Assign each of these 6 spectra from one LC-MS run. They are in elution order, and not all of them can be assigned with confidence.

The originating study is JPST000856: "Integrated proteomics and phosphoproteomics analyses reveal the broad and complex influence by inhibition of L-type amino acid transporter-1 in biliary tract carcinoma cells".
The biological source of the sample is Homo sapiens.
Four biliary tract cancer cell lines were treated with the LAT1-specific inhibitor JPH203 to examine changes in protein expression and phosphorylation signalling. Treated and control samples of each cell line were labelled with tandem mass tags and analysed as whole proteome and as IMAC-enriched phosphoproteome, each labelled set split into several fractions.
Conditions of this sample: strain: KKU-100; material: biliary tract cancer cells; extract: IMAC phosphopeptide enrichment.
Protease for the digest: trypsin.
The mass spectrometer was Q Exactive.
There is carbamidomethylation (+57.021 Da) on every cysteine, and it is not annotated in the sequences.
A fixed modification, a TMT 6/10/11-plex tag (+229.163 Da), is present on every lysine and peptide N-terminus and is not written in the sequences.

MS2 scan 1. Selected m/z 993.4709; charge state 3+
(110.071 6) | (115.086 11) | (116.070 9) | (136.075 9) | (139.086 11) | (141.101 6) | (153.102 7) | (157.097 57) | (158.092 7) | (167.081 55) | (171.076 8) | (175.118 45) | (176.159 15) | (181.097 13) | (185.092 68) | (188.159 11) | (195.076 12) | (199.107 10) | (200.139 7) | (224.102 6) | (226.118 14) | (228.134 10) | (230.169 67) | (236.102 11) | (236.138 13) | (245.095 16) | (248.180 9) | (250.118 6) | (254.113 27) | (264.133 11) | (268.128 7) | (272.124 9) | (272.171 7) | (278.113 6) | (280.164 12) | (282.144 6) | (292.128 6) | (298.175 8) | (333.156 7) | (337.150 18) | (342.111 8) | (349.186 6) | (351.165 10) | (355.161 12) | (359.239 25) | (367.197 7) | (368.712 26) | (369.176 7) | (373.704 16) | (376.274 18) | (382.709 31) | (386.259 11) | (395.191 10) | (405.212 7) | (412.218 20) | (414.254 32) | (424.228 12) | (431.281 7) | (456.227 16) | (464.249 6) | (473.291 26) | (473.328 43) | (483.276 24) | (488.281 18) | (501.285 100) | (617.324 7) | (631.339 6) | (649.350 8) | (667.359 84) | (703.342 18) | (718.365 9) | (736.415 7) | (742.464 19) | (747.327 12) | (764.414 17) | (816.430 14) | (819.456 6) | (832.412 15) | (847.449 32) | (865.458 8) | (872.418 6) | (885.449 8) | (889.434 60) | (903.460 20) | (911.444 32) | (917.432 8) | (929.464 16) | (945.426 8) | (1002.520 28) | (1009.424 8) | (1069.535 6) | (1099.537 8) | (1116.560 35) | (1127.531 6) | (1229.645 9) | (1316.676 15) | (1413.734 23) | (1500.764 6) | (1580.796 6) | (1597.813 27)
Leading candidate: PSSPS[Phospho]PM[Oxidation]PSSTPSPSLNLGNTEEAIR 0.85; or PSS[Phospho]PSPM[Oxidation]PSSTPSPSLNLGNTEEAIR 0.10
Neutral mass: 2977.391 Da
Fragment matches (top candidate): 157.097 SP-CO internal; 158.092 y1-NH3; 167.081 SP-H2O internal; 175.118 y1; 181.097 TP-H2O internal; 185.092 SP internal; 199.107 TP internal; 200.139 LN-CO internal; 228.134 LN internal; 230.169 intact tag; 245.095 PM[Oxidation] internal; 254.113 SSP-H2O internal; 264.133 PSP-H2O internal; 272.124 SSP internal; 280.164 PSL-H2O internal; 282.144 PSP internal; 298.175 PSL internal; 359.239 y3; 369.176 PSPS internal; 386.259 a2; 412.218 PSLN internal; 414.254 b2; 473.291 a3; 483.276 b3-H2O; 488.281 y4; 501.285 b3; 617.324 y5; 667.359 b5-H3PO4; 718.365 y6; 747.327 b5-H2O; 764.414 b6-H3PO4; 832.412 y7; 889.434 y8; 911.444 b7-H3PO4; 945.426 b7-CH4SO; 1002.520 y9; 1009.424 b7; 1099.537 y10-NH3; 1116.560 y10; 1229.645 y11; 1316.676 y12; 1413.734 y13; 1500.764 y14; 1580.796 y15-NH3; 1597.813 y15

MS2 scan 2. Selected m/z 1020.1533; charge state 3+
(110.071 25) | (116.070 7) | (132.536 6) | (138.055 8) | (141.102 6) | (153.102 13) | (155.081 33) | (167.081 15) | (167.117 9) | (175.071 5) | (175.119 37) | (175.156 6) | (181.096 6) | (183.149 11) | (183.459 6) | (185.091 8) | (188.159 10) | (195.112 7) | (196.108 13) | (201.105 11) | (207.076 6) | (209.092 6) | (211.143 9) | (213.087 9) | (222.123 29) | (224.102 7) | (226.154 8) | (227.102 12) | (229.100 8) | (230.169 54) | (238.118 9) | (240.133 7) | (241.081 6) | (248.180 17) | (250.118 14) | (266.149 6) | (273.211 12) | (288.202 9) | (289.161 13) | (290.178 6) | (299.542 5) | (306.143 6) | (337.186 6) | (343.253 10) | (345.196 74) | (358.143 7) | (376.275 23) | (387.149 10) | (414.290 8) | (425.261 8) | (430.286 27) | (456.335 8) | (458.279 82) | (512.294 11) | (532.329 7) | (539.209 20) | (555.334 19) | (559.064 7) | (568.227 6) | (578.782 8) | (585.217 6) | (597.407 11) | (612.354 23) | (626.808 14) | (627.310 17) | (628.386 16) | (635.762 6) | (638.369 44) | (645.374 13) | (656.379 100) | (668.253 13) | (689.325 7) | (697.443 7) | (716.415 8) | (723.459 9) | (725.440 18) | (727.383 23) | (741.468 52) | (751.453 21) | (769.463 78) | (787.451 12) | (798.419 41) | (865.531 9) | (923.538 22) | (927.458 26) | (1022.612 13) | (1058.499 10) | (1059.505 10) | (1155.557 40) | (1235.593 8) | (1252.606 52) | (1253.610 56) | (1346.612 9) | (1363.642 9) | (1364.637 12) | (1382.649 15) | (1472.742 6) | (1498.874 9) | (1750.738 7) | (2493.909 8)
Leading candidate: DLPTIPGVTS[Phospho]PSSDEPPMEASQSHLR via the M+1 peak 0.70; or DLPTIPGVT[Phospho]SPSSDEPPMEASQSHLR via the M+1 peak 0.15; or DLPTIPGVTSPS[Phospho]SDEPPMEASQSHLR via the M+1 peak 0.05; or DLPTIPGVTSPSS[Phospho]DEPPMEASQSHLR via the M+1 peak 0.05
Neutral mass: 3057.438 Da (M+1 peak)
Fragment matches (top candidate): 110.071 immonium H; 155.081 PG internal; 167.081 PS-H2O internal; 167.117 PP-CO internal; 175.071 SS internal; 175.119 y1; 183.149 LP-CO internal; 185.091 PS internal; 195.112 PP internal; 201.105 PM-CO internal; 209.092 EP-H2O internal; 211.143 LP internal; 227.102 EP internal; 229.100 PM internal; 230.169 intact tag; 288.202 y2; 345.196 b1; 358.143 PME internal; 387.149 PSSD internal; 425.261 y3; 430.286 a2; 458.279 b2; 512.294 y4; 555.334 b3; 626.808 y11 2+; 627.310 y11 2+ isotope; 628.386 a4; 638.369 b4-H2O; 656.379 b4; 727.383 y6; 741.468 a5; 751.453 b5-H2O; 769.463 b5; 798.419 y7; 923.538 b7; 927.458 y8; 1022.612 b8; 1058.499 y9; 1059.505 y9 isotope; 1155.557 y10; 1235.593 y11-NH3; 1252.606 y11; 1253.610 y11 isotope; 1363.642 y12-H2O; 1364.637 y12-NH3

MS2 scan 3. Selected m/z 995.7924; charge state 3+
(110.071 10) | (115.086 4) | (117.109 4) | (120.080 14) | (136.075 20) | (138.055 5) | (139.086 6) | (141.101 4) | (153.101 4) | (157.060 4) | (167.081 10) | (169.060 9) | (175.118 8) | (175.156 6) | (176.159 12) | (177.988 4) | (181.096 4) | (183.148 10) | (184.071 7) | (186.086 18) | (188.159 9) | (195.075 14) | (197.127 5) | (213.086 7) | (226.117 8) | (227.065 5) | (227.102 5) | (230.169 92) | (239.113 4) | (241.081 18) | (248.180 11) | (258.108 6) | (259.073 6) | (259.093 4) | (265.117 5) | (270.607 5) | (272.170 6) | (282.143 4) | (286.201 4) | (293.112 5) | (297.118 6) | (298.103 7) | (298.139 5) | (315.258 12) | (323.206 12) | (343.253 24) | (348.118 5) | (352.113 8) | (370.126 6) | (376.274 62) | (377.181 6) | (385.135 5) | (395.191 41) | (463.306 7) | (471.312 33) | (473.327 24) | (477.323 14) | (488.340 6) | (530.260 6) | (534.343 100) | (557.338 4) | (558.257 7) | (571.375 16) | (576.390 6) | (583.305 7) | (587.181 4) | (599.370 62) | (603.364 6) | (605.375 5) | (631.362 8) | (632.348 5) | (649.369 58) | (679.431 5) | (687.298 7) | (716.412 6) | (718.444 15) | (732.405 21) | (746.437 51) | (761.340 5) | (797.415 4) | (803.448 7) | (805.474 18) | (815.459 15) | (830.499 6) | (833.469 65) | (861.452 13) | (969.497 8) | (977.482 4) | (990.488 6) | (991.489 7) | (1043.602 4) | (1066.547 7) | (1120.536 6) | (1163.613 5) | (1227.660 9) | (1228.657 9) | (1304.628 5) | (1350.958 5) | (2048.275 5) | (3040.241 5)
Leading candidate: LQQFSPLS[Phospho]DYEGQEEEM[Oxidation]N[Deamidated]GTK 0.90
Neutral mass: 2984.355 Da
Fragment matches: 120.080 immonium F; 136.075 immonium Y; 186.086 GQ internal; 230.169 intact tag; 241.081 EE-H2O internal; 258.108 QE internal; 259.093 EE internal; 265.117 YE-CO internal; 293.112 YE internal; 315.258 a1; 343.253 b1; 376.274 y1; 471.312 b2; 477.323 y2; 534.343 y3; 571.375 a3; 599.370 b3; 631.362 y4-H2O; 632.348 y4-NH3; 649.369 y4; 718.444 a4; 732.405 y5-CH4SO; 746.437 b4; 805.474 a5; 815.459 b5-H2O; 833.469 b5; 861.452 y6-CH4SO; 990.488 y7-CH4SO; 991.489 y7-CH4SO isotope; 1043.602 b7; 1227.660 b9-H3PO4; 1228.657 b9-H3PO4 isotope

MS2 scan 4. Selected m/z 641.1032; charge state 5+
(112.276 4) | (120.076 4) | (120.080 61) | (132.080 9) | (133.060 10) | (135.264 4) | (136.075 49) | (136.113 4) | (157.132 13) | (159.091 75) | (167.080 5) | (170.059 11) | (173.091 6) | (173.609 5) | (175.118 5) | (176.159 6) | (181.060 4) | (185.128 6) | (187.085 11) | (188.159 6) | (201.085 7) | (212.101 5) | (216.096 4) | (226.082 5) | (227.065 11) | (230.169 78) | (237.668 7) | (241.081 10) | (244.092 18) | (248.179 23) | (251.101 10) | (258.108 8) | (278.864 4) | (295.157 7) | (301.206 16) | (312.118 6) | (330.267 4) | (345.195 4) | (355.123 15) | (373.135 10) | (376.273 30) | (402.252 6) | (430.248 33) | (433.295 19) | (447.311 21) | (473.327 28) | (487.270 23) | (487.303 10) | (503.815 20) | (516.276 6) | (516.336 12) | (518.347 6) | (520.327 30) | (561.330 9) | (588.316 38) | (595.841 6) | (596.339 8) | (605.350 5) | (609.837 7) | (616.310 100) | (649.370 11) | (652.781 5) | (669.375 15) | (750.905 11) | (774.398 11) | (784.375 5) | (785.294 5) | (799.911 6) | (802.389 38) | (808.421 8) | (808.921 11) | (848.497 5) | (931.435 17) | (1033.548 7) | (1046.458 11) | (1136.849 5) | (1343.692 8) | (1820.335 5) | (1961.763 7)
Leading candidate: AEGEWEDQEALDYFS[Phospho]DKESGK via the M+1 peak 0.99
Neutral mass: 3200.480 Da (M+1 peak)
Fragment matches: 120.080 immonium F; 136.075 immonium Y; 157.132 AL-CO internal; 159.091 immonium W; 173.091 EA-CO internal; 185.128 AL internal; 201.085 EA internal; 216.096 DQ-CO internal; 230.169 intact tag; 244.092 DQ internal; 258.108 QE internal; 301.206 b1; 355.123 EDQ-H2O internal; 373.135 EDQ internal; 376.273 y1; 402.252 a2; 430.248 b2; 433.295 y2; 487.270 b3; 487.303 KE internal; 503.815 y5 2+; 520.327 y3; 561.330 y6 2+; 588.316 a4; 595.841 y7-H3PO4 2+; 596.339 y7-H3PO4 2+ isotope; 616.310 b4; 649.370 y4; 669.375 y8-H3PO4 2+; 750.905 y9-H3PO4 2+; 774.398 a5; 784.375 b5-H2O; 802.389 b5; 808.421 y10-H3PO4 2+; 808.921 y10-H3PO4 2+ isotope; 931.435 b6; 1046.458 b7

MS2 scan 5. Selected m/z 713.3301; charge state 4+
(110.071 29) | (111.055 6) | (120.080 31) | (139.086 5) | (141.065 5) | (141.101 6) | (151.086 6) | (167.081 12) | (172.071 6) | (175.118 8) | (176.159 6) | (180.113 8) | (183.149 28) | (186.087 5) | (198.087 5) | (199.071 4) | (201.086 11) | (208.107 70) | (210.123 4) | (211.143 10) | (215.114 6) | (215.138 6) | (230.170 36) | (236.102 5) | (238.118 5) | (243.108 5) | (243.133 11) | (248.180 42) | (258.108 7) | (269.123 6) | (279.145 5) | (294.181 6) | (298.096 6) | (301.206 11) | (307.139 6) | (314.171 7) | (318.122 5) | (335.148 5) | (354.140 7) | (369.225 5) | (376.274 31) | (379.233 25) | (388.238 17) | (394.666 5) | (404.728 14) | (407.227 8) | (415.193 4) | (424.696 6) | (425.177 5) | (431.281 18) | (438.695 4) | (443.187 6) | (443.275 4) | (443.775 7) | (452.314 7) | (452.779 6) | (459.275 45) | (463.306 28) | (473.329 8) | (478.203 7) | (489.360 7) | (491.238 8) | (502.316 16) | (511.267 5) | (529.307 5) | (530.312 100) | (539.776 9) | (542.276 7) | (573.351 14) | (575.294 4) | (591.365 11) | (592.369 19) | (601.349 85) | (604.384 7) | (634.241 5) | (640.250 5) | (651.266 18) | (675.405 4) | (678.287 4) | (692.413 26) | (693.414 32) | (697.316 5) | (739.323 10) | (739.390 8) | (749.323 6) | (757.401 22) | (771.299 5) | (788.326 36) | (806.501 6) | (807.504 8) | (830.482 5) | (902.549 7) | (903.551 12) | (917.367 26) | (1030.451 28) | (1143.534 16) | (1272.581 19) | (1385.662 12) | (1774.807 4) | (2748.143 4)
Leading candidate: ASAAASS[Phospho]PAGGGAEALELLEHCGVCR 0.85; or ASAAAS[Phospho]SPAGGGAEALELLEHCGVCR 0.10
Neutral mass: 2849.291 Da
Fragment matches (top candidate): 110.071 immonium H; 172.071 GGG internal; 175.118 y1; 186.087 AGG internal; 230.170 intact tag; 243.108 AGGG internal; 258.108 GAE internal; 301.206 b1; 314.171 EAL internal; 318.122 y2-NH3; 335.148 y2; 388.238 b2; 394.666 y6 2+; 431.281 a3; 459.275 b3; 491.238 y4; 502.316 a4; 530.312 b4; 573.351 a5; 601.349 b5; 634.241 y5-NH3; 651.266 y5; 757.401 b7-H3PO4; 771.299 y6-NH3; 788.326 y6; 917.367 y7; 1030.451 y8; 1143.534 y9; 1272.581 y10; 1385.662 y11

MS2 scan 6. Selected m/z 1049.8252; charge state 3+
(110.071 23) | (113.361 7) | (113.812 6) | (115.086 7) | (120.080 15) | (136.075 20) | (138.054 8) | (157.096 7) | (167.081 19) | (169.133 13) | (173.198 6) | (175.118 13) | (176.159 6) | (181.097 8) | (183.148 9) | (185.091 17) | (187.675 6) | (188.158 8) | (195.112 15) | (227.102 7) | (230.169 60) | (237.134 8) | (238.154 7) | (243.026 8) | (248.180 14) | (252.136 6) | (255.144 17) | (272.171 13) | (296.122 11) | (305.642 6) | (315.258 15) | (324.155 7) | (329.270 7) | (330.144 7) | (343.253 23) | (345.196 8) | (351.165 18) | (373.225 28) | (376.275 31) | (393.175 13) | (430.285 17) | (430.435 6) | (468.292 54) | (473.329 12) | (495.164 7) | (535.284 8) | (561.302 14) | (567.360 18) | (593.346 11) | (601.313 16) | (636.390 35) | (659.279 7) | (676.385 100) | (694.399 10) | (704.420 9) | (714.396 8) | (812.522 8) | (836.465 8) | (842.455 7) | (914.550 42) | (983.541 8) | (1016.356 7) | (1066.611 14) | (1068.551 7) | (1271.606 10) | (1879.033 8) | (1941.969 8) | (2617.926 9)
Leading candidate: ISYTPPES[Phospho]PVPSY[Phospho]ASST[Phospho]PLHVPVPR 0.10; or ISYTPPESPVPS[Phospho]Y[Phospho]ASST[Phospho]PLHVPVPR 0.05; or ISYTPPESPVPSY[Phospho]ASS[Phospho]T[Phospho]PLHVPVPR 0.05; or ISYTPPESPVPSY[Phospho]AS[Phospho]ST[Phospho]PLHVPVPR 0.05
Neutral mass: 3146.454 Da
Fragment matches (top candidate): 110.071 immonium H; 136.075 immonium Y; 175.118 y1; 230.169 intact tag; 255.144 y2-NH3; 272.171 y2; 315.258 a1; 324.155 PPE internal; 343.253 b1; 430.285 b2; 468.292 y4; 567.360 y5; 593.346 b3; 676.385 b4-H2O; 694.399 b4; 704.420 y6; 914.550 y8